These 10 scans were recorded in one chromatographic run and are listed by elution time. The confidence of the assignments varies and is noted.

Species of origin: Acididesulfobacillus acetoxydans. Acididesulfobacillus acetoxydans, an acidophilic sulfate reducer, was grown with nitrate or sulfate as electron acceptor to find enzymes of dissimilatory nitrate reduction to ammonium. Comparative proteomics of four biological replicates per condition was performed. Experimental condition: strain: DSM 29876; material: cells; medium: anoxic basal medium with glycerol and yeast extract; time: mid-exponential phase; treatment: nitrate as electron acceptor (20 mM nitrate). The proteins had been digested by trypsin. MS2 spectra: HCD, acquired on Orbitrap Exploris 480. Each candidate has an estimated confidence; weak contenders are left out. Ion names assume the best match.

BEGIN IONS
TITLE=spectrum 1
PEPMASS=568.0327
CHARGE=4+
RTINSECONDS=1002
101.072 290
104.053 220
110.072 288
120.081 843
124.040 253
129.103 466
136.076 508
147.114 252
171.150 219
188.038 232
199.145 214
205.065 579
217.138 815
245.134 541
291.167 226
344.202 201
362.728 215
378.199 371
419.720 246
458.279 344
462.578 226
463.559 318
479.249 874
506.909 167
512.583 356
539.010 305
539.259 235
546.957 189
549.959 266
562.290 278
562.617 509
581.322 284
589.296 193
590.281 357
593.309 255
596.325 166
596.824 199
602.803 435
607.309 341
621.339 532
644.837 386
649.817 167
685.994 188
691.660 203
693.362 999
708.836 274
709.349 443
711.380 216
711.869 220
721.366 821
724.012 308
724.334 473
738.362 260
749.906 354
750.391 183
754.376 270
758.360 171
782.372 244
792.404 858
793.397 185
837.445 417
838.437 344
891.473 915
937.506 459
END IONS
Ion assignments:
147.114 y(1)+ +K
291.167 y(3)+ +SG
378.199 y(4)+ +S
479.249 y(5)+ +T
607.309 y(6)+ +Q
754.376 y(7)+ +F
691.660 y(18)+++
724.012 y(19)+++ +P
758.360 b(13)++
129.103 y(1)-H2O+
589.296 y(6)-H2O+
590.281 y(6)-NH3+
101.072 imm(Q)
110.072 imm(H)
120.081 imm(F)
Sequence: VPNFKEDHSKDFAFQTSSGK (prob. 0.90)
Neutral mass: 2268.102 Da

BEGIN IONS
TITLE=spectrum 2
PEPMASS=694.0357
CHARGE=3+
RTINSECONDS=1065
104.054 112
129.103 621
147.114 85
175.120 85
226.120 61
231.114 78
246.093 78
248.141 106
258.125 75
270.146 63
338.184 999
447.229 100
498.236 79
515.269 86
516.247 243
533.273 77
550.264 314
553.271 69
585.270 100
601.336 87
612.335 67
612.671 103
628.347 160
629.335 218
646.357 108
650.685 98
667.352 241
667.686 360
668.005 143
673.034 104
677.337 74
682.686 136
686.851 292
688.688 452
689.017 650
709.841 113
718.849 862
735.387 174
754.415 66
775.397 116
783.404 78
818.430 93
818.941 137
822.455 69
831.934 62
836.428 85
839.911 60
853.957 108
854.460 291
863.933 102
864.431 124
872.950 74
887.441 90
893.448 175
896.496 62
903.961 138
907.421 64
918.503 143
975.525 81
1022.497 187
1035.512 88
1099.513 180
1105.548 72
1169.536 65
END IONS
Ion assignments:
147.114 y(1)+ +K
818.430 y(15)++
853.957 y(16)++ +A
612.335 y(17)+++ +K
246.093 b(2)+ +MN
129.103 y(1)-H2O+
836.428 y(7)-NH3+
1035.512 y(9)-H2O+
104.054 imm(M)
612.671 y(17)+++ iso1
Sequence: MNKAELVAAVAEKTDM[Oxidation]SKK (prob. 0.60)
Neutral mass: 2079.085 Da
Looks chimeric with: QFKEIPGIM[Oxidation]EGTGKPDYR [z=3] - y(1)+ 175.120, y(2)+ 338.184, b(4)+ 533.273, y(4)+ 550.264, b(5)+ 646.357, y(8)+ 893.448

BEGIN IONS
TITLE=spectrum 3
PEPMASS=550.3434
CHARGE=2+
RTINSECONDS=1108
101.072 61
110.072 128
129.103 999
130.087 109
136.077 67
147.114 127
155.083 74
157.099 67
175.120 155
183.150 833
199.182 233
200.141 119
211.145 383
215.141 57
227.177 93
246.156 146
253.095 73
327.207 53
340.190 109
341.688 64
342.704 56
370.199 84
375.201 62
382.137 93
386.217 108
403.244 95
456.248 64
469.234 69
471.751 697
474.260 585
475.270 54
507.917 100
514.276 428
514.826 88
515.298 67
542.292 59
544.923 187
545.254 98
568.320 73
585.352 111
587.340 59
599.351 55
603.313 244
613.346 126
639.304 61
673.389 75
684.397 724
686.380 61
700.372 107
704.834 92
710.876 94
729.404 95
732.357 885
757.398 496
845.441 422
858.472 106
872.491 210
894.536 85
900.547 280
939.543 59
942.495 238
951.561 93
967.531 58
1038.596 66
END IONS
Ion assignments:
147.114 y(1)+ +K
900.547 y(8)+
514.826 y(9)++ +K
200.141 b(2)+ +AK
129.103 y(1)-H2O+
130.087 y(1)-NH3+
Sequence: AKGLEEIIVK (prob. 0.90)
Neutral mass: 1098.672 Da
Looks chimeric with: RTGAQVSGPIPLPTEK [z=3] - b(4)+ 386.217, b(5)+ 514.276, y(5)+ 587.340, b(6)+ 613.346, y(6)+ 684.397, b(7)+ 700.372, b(8)+ 757.398, y(8)+ 894.536, b(10)+ 967.531

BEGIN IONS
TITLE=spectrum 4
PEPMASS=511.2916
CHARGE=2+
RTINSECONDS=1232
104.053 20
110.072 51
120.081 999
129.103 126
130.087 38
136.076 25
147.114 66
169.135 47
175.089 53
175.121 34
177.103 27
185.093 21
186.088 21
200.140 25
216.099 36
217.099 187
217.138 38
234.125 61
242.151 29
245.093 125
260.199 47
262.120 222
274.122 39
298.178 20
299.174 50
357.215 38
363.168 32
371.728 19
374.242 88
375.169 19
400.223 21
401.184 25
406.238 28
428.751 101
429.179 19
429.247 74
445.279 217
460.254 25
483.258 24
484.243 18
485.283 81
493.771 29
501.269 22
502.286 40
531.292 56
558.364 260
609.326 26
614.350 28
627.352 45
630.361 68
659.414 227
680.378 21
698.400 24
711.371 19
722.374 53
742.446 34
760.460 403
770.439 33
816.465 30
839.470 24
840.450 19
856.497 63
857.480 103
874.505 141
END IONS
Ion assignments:
147.114 y(1)+ +K
260.199 y(2)+ +L
374.242 y(3)+ +N
445.279 y(4)+ +A
558.364 y(5)+ +L
659.414 y(6)+ +T
760.460 y(7)+ +T
874.505 y(8)+ +N
262.120 b(2)+ +FN
363.168 b(3)+ +T
129.103 y(1)-H2O+
130.087 y(1)-NH3+
357.215 y(3)-NH3+
742.446 y(7)-H2O+
371.728 y(7)-H2O++
856.497 y(8)-H2O+
857.480 y(8)-NH3+
428.751 y(8)-H2O++
429.247 y(8)-NH3++
245.093 b(2)-NH3+
234.125 a(2)+
502.286 prec-H2O++
186.088 internal AN
216.099 internal NT
299.174 internal LAN
400.223 internal TLAN
120.081 imm(F)
Sequence: FNTTLANLK (prob. 0.99)
Neutral mass: 1020.569 Da
Looks chimeric with: GFSVVAGEVR [z=2] - y(1)+ 175.121, y(4)+ 460.254, y(5)+ 531.292, y(6)+ 630.361, y(8)+ 816.465

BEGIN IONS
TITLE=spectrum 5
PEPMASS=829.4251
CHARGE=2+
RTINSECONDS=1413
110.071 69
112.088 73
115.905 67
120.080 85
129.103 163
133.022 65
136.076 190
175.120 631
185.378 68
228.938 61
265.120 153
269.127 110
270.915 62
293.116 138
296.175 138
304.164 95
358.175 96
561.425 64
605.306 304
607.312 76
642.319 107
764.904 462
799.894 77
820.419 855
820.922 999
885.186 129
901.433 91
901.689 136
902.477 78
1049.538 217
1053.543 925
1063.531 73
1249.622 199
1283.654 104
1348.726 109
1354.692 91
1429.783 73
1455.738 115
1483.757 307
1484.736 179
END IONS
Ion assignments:
175.120 y(1)+ +R
304.164 y(2)+ +E
1053.543 y(9)+
764.904 y(13)++
293.116 b(2)+ +EY
605.306 b(5)+ +VGR
902.477 b(8)+ +PSL
1049.538 b(9)+ +F
1283.654 b(11)+ +YA
1354.692 b(12)+ +A
358.175 y(3)-NH3+
1348.726 y(12)-NH3+
265.120 a(2)+
820.419 prec-H2O++
820.922 prec-NH3++
112.088 imm(R-NH3)
120.080 imm(F)
136.076 imm(Y)
Sequence: EYVGRPSLFYAAER (prob. 0.99)
Neutral mass: 1656.836 Da

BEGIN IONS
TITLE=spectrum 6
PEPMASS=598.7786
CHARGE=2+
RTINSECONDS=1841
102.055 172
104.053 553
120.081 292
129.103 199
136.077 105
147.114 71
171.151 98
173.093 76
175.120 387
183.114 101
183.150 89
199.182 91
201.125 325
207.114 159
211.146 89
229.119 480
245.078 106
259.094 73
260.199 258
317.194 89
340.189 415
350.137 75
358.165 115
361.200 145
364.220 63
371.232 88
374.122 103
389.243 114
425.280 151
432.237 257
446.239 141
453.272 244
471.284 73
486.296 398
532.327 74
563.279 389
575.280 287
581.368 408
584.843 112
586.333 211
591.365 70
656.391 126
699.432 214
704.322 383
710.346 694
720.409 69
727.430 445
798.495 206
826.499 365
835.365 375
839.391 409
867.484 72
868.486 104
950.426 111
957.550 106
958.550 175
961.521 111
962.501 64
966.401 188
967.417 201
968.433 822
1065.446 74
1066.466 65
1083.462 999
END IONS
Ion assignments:
175.120 y(1)+ +R
361.200 y(2)+ +W
432.237 y(3)+ +A
563.279 y(4)+ +M
710.346 y(5)+ +F
839.391 y(6)+ +E
968.433 y(7)+ +E
1083.462 y(8)+ +D
229.119 b(2)+ +ID
358.165 b(3)+ +E
950.426 y(7)-H2O+
1065.446 y(8)-H2O+
201.125 a(2)+
245.078 internal DE
259.094 internal EE
374.122 internal DEE
102.055 imm(E)
104.053 imm(M)
120.081 imm(F)
Sequence: IDEEFMAWR (prob. 0.99)
Neutral mass: 1195.543 Da
Looks chimeric with: AFRPALAVMMEEEAAR [z=3] - y(3)+ 317.194, y(4)+ 446.239, y(5)+ 575.280, b(6)+ 656.391, y(6)+ 704.322, b(7)+ 727.430, b(8)+ 826.499, y(7)+ 835.365, y(8)+ 966.401

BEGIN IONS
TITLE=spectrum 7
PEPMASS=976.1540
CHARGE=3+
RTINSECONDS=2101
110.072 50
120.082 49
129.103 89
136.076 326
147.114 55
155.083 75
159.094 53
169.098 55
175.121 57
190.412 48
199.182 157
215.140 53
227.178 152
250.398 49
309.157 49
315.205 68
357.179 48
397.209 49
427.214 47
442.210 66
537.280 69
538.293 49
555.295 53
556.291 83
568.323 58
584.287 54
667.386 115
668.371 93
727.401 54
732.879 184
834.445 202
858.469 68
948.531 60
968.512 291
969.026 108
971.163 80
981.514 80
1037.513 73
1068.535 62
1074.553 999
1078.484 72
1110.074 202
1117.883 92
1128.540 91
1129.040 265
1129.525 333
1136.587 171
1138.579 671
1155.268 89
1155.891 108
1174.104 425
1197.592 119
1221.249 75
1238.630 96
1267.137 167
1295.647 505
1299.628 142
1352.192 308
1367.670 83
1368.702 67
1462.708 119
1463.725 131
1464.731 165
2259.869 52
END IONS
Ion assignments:
147.114 y(1)+ +K
834.445 y(7)+
981.514 y(8)+ +F
1068.535 y(9)+ +S
1197.592 y(10)+ +E
1367.670 y(12)+ +GL
1464.731 y(13)+ +P
732.879 y(13)++
584.287 b(5)+
1037.513 b(10)+
1136.587 b(11)+ +V
1299.628 b(12)+ +Y
1462.708 b(13)+ +Y
129.103 y(1)-H2O+
556.291 a(5)+
1463.725 prec++
357.179 internal AVEG
397.209 internal PAVE
110.072 imm(H)
120.082 imm(F)
136.076 imm(Y)
Sequence: FLEGHPAVEGVYYPGLESFPQYDLAK (prob. 0.90)
Neutral mass: 2925.440 Da

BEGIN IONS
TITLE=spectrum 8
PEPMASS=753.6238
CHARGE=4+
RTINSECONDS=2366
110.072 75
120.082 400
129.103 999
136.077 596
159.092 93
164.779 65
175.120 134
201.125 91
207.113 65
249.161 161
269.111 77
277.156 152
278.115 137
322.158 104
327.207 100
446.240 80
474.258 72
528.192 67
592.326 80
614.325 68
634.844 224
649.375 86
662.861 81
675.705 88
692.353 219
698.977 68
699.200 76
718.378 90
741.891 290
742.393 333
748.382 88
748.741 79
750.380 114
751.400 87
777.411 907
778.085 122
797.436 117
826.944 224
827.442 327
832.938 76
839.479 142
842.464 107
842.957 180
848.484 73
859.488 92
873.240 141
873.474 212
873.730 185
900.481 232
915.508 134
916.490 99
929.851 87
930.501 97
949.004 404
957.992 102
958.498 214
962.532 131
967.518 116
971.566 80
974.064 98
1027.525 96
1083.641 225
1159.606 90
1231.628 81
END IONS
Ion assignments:
175.120 y(1)+ +R
797.436 y(6)+
634.844 y(11)++
692.353 y(12)++ +D
741.891 y(13)++ +V
777.411 y(14)++ +A
826.944 y(15)++ +V
900.481 y(16)++ +F
957.992 y(17)++ +D
277.156 b(2)+ +YL
249.161 a(2)+
110.072 imm(H)
120.082 imm(F)
136.077 imm(Y)
742.393 y(13)++ iso1
827.442 y(15)++ iso1
958.498 y(17)++ iso1
Sequence: YLEDLGENYDFVAVDTEAGLEHISRR (prob. 0.90)
Neutral mass: 3010.466 Da

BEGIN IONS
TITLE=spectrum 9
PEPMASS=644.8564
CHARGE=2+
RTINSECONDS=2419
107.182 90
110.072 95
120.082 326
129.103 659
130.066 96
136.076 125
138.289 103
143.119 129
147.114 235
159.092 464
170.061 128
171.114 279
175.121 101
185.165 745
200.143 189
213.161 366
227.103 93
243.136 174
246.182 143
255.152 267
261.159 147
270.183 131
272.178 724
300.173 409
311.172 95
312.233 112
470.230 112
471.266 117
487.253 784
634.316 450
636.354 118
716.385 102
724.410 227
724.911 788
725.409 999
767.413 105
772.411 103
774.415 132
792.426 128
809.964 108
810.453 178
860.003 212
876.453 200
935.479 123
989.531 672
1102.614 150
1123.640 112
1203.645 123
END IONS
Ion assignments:
147.114 y(1)+ +K
261.159 y(2)+ +N
487.253 y(4)+ +PE
634.316 y(5)+ +F
876.453 y(7)+ +EI
989.531 y(8)+ +L
1102.614 y(9)+ +L
300.173 b(2)+ +WL
129.103 y(1)-H2O+
470.230 y(4)-NH3+
272.178 a(2)+
636.354 prec-NH3++
120.082 imm(F)
159.092 imm(W)
Sequence: WLLEIFPENK (prob. 0.99)
Neutral mass: 1287.698 Da

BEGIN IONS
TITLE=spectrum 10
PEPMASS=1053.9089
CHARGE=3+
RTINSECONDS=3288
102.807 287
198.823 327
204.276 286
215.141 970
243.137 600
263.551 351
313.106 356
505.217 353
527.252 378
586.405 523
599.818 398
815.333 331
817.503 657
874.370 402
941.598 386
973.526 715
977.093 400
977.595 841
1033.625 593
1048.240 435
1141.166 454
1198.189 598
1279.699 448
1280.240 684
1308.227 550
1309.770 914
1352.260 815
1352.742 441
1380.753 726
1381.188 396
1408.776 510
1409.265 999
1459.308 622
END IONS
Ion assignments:
586.405 y(5)+
1309.770 y(12)+
817.503 y(15)++ +PVK
977.093 y(18)++ +AFT
1033.625 y(19)++ +L
1198.189 y(22)++ +DDV
1279.699 y(23)++ +Y
1308.227 y(24)++ +G
1408.776 y(27)++ +GGS
1459.308 y(28)++ +T
243.137 b(2)+ +EL
527.252 b(6)-H2O+
215.141 a(2)+
1048.240 prec-NH3+++
977.595 y(18)++ iso1
Sequence: ELTGGSGYDDVLAFTPVKPVVELADKILGR (prob. 0.90)
Neutral mass: 3158.705 Da